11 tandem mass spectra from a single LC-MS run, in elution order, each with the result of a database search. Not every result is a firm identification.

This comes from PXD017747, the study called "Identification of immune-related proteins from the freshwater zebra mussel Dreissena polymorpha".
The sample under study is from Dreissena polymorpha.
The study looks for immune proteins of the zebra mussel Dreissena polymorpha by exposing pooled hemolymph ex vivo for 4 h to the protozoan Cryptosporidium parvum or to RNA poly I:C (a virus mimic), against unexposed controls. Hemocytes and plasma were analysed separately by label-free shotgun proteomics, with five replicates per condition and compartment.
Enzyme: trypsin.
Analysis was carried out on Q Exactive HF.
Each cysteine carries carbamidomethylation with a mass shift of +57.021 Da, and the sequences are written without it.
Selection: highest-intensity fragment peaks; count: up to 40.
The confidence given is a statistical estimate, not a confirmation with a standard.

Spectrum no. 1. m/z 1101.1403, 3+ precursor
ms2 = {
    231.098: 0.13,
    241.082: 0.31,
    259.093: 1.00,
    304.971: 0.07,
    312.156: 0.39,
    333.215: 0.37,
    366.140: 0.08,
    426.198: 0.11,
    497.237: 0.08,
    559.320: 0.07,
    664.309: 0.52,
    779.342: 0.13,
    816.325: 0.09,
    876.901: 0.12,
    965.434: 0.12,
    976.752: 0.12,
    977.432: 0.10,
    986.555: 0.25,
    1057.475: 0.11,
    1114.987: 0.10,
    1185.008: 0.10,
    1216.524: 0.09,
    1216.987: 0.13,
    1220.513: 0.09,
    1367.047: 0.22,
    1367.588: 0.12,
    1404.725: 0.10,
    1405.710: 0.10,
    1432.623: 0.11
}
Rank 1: EEIPVDNAGM[Oxidation]DCSIVQCREDSVDSEDSVK isolated at M+2
Certainty: 45%
Competing matches: EEIPVDNAGM[Oxidation]DCSIVQ[Deamidated]CREDSVDSEDSVK isolated at M+1 (25%); EEIPVDN[Deamidated]AGM[Oxidation]DCSIVQCREDSVDSEDSVK isolated at M+1 (15%)
The 1 Da shift has two readings: isotope or deamidation.
Annotated peaks under the best match: y3 (333.215), y6 (664.309), y7 (779.342), y9 (965.434), y15(2+) (876.901), y21(2+) (1216.524), y26(3+) (976.752), b2 (259.093), b2-H2O (241.082), a2 (231.098), int. PVD (312.156), int. PVDN (426.198), int. PVDNA (497.237)

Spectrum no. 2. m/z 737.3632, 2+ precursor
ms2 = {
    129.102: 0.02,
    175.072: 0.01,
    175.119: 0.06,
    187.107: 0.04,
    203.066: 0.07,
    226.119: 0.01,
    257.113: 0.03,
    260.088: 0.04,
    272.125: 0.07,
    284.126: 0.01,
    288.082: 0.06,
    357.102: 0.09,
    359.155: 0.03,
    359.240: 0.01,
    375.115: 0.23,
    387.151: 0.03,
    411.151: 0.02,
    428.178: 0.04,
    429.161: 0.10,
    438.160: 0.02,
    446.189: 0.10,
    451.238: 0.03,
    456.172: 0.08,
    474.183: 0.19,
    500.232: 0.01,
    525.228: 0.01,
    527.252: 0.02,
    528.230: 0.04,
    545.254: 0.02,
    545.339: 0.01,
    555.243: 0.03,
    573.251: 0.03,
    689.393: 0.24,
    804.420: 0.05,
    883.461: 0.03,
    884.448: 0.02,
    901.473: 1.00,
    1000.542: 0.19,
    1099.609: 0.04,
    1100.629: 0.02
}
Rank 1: SDGDVVPDGSSVLAR
Certainty: 75%
Annotated peaks: y1 (175.119), y3 (359.240), y5 (545.339), y7 (689.393), y8 (804.420), y9 (901.473), y9(2+) (451.238), y10 (1000.542), y11 (1099.609), b2 (203.066), b3 (260.088), b4 (375.115), b5 (474.183), b6 (573.251), y9-H2O (883.461), y9-NH3 (884.448), b4-H2O (357.102), b5-H2O (456.172), b6-H2O (555.243), a2 (175.072), a5 (446.189), a6 (545.254), int. SV (187.107), int. GDV (272.125), int. DGD (288.082), int. DGDV (387.151)

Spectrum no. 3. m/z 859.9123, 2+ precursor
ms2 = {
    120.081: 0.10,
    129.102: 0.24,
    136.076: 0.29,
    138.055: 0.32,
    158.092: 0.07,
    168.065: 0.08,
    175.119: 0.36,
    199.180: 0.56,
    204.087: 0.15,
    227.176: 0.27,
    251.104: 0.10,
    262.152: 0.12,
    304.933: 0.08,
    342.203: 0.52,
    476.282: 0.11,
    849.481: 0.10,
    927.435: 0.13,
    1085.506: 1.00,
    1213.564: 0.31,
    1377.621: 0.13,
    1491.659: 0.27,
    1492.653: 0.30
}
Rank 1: LIDYQGTCQYTISR isolated at M+1
Certainty: 99%
Share of listed intensity explained: 77%; Bond coverage: 8 of 13; Stretches of unproven order: G6-T7, C8-Y10, T11-I12
Annotated peaks: y1 (175.119), y2 (262.152), y4 (476.282), y7 (927.435), y9 (1085.506), y10 (1213.564), y12 (1491.659), b2 (227.176), b3 (342.203), y1-NH3 (158.092), a2 (199.180), imm Y (136.076), y12 M+1 (1492.653)

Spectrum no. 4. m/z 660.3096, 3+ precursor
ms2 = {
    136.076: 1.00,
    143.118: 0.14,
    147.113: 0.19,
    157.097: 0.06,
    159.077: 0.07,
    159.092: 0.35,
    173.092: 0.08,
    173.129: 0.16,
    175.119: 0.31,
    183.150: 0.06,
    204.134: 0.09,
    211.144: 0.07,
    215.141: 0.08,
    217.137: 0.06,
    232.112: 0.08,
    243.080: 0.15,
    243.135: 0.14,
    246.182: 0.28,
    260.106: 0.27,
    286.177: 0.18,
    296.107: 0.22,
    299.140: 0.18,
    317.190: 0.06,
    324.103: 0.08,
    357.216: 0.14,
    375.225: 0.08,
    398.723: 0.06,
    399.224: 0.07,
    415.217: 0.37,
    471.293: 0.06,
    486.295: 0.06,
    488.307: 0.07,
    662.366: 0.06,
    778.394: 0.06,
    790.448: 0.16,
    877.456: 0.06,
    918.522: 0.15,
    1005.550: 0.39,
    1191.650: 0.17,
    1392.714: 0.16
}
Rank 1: VCYYSNWSQYRPGIGK isolated at M+1
Certainty: 70%
Competing matches: VCYYSN[Deamidated]WSQYRPGIGK (20%)
The 1 Da shift has two readings: isotope or deamidation.
Annotated peaks under the best match: y1 (147.113), y2 (204.134), y5 (471.293), y7 (790.448), y8 (918.522), y9 (1005.550), y10 (1191.650), y12 (1392.714), y13(2+) (778.394), b2 (260.106), y4-NH3 (357.216), a2 (232.112), int. CY-CO (296.107), int. CY (324.103), imm Y (136.076), imm W (159.092)

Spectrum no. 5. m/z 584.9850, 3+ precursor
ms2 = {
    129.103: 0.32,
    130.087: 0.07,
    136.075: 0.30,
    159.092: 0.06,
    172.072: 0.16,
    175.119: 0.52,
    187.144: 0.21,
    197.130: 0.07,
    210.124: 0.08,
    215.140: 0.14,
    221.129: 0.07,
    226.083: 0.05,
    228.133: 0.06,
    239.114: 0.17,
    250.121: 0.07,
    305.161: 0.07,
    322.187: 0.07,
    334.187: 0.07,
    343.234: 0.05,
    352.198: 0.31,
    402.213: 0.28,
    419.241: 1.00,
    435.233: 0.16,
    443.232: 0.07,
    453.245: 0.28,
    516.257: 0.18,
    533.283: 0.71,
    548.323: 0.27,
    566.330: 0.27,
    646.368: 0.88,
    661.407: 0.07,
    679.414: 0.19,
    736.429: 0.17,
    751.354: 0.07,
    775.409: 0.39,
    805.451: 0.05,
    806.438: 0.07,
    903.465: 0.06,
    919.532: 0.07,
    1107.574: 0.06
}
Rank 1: TIHTLLGNQELNPFR
Certainty: 75%
Annotated peaks: y1 (175.119), y2 (322.187), y3 (419.241), y3(2+) (210.124), y4 (533.283), y5 (646.368), y6 (775.409), y7 (903.465), b2 (215.140), b3 (352.198), b4 (453.245), b5 (566.330), b6 (679.414), b7 (736.429), b10 (1107.574), y2-NH3 (305.161), y3-NH3 (402.213), y4-NH3 (516.257), y7-H2O(2+) (443.232), b2-H2O (197.130), b3-H2O (334.187), b4-H2O (435.233), b5-H2O (548.323), b6-H2O (661.407), a2 (187.144), int. GN (172.072), int. LN (228.133), int. HT (239.114)

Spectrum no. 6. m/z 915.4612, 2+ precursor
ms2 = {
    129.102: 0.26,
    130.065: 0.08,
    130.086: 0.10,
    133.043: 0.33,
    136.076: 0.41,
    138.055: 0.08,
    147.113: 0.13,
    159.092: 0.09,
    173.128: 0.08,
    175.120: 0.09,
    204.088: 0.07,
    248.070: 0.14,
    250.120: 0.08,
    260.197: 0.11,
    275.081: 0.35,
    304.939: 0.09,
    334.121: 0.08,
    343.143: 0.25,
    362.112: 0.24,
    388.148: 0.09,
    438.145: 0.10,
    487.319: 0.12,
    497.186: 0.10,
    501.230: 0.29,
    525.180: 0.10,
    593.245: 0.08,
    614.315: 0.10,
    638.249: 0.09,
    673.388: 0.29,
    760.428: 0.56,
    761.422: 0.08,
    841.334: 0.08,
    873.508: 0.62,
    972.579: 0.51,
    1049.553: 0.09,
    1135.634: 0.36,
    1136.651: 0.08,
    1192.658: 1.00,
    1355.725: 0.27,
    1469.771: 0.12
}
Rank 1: ISCNYGYVLSGENIIK
Certainty: 75%
Annotated peaks: y1 (147.113), y2 (260.197), y4 (487.319), y6 (673.388), y7 (760.428), y8 (873.508), y9 (972.579), y10 (1135.634), y11 (1192.658), y12 (1355.725), y13 (1469.771), b5 (638.249), y1-H2O (129.102), y1-NH3 (130.086), b3-H2O (343.143), b7-NH3 (841.334), a2 (173.128), int. SC (248.070), int. CN (275.081), int. SCN (362.112), int. SGEN (388.148), int. CNY (438.145), int. SCNY (525.180), imm C(cam) (133.043), imm Y (136.076)

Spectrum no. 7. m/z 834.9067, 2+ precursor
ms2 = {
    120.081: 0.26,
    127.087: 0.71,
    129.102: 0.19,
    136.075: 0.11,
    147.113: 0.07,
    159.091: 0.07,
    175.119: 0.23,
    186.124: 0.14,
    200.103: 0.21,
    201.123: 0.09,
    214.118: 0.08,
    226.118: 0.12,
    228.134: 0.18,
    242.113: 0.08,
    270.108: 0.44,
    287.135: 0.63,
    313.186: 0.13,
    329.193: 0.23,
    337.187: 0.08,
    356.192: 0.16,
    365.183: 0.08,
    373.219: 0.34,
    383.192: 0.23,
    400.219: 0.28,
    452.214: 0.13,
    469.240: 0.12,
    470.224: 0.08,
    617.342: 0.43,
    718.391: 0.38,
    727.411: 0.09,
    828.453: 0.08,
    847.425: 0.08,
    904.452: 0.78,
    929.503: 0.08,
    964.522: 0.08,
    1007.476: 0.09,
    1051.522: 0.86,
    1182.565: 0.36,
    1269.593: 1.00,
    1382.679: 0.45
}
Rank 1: DK[Carbamyl]LSMFGETPFPTR
Certainty: 70%
Competing matches: [Carbamyl]-DKLSMFGETPFPTR (20%)
Too few site-determining ions to place the modification firmly.
Annotated peaks under the best match: y1 (175.119), y3 (373.219), y5 (617.342), y6 (718.391), y7 (847.425), y8 (904.452), y9 (1051.522), y10 (1182.565), y11 (1269.593), y12 (1382.679), b2 (287.135), b3 (400.219), y3-NH3 (356.192), b2-NH3 (270.108), b3-NH3 (383.192), b4-H2O (469.240), b4-NH3 (470.224), int. LS (201.123), imm F (120.081)

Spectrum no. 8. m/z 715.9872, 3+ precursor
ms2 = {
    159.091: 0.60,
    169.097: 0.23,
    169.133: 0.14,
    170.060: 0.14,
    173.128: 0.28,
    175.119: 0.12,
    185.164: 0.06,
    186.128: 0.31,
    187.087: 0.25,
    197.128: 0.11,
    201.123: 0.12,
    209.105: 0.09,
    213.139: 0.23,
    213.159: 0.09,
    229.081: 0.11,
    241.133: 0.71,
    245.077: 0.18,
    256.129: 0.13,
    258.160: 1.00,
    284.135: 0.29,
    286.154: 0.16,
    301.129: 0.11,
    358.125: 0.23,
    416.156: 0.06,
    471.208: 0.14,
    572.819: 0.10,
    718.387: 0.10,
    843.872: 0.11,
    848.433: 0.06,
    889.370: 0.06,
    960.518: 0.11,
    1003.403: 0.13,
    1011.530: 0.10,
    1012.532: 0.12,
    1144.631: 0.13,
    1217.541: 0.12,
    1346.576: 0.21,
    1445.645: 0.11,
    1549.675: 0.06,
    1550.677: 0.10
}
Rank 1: no peptide assigned

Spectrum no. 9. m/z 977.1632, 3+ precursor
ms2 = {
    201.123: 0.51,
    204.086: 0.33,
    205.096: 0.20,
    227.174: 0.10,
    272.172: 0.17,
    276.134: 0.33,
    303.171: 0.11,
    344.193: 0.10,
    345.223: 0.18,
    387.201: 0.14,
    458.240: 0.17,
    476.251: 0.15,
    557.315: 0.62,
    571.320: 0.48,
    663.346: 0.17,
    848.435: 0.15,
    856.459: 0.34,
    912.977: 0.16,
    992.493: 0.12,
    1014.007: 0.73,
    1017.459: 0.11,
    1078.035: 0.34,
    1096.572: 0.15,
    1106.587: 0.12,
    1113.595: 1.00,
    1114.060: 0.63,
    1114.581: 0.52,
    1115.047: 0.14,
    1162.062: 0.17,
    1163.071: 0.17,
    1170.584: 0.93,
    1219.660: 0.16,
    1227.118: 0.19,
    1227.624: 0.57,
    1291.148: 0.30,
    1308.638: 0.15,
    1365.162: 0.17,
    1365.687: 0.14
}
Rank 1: SLFGAINAQAMNNALSPDTRPWVELGR isolated at M+1
Certainty: 90%
Share of listed intensity explained: 70%; Bond coverage: 11 of 26; Stretches of unproven order: S1-L2, G4-A5, N7-A8, A10-M11, N12-S16, P17-D18, T19-R20, P21-E24, L25-R27
Annotated peaks: y3 (345.223), y7 (856.459), y9 (1113.595), y9(2+) (557.315), y11(2+) (663.346), y16(2+) (912.977), y18(2+) (1014.007), y19(2+) (1078.035), y21(2+) (1170.584), y22(2+) (1227.118), y24(2+) (1291.148), b2 (201.123), b5 (476.251), y9-NH3 (1096.572), y21-NH3(2+) (1162.062), b4-H2O (387.201), b5-H2O (458.240), b6-H2O (571.320), int. FG (205.096), int. FGA (276.134), y22(2+) M+1 (1227.624)

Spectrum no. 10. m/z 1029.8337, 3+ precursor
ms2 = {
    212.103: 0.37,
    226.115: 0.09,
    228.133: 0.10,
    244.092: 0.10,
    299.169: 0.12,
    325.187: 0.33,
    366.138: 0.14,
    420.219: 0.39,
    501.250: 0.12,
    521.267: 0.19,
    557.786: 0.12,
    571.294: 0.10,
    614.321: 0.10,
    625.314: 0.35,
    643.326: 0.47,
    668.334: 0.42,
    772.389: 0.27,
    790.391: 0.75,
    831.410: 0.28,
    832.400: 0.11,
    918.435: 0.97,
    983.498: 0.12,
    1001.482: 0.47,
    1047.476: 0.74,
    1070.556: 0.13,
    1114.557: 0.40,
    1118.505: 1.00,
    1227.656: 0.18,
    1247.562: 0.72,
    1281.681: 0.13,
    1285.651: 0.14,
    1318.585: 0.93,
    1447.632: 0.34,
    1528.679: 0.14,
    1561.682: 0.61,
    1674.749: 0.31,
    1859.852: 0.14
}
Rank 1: GFTHTVFPNLLGQLNEAEAESYFTSASR isolated at M+1
Certainty: 98%
Share of listed intensity explained: 91%; Bond coverage: 17 of 27; Stretches of unproven order: G1-V6, P8-N9, G12-Q13, S25-R28
Annotated peaks: y4 (420.219), y5 (521.267), y6 (668.334), y7 (831.410), y8 (918.435), y9 (1047.476), y10 (1118.505), y11 (1247.562), y12 (1318.585), y13 (1447.632), y14 (1561.682), y15 (1674.749), y17 (1859.852), b6 (643.326), b7 (790.391), b9 (1001.482), b9(2+) (501.250), b10 (1114.557), b10(2+) (557.786), b11 (1227.656), b11(2+) (614.321), b6-H2O (625.314), b7-H2O (772.389), int. PN (212.103), int. NL (228.133), int. NE (244.092), int. LGQ (299.169), int. PNL (325.187)

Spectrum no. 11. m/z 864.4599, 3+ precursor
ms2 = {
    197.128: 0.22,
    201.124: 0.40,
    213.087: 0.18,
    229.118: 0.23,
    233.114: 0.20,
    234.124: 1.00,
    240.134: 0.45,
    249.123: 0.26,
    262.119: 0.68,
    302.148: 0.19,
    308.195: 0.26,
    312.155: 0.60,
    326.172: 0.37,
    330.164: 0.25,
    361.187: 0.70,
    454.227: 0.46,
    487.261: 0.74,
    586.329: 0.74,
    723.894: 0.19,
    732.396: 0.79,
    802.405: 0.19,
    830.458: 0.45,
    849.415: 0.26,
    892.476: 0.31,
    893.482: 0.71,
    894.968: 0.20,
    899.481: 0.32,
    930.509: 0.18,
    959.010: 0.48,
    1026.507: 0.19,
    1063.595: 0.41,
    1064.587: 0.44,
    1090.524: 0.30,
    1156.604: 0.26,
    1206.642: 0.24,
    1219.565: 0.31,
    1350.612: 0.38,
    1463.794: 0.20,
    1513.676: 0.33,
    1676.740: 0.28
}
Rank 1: EKPDELHPPLPPLPVEQIVETVD
Certainty: 90%
Mass error: +1.9 ppm; Share of listed intensity explained: 37%; Bond coverage: 7 of 22; Stretches of unproven order: E1-H7, P8-L10, P11-L13, P14-V15, I18-T21, V22-D23
Annotated peaks: y2 (233.114), b7 (849.415), b10 (1156.604), b13 (1463.794), b13(2+) (732.396), b15(2+) (830.458), b16(2+) (894.968), b17(2+) (959.010), b2-H2O (240.134), b9-NH3 (1026.507), b13-NH3(2+) (723.894), int. PPL (308.195), int. VET-H2O (312.155), int. PVE (326.172), int. VET (330.164), int. PVEQ (454.227)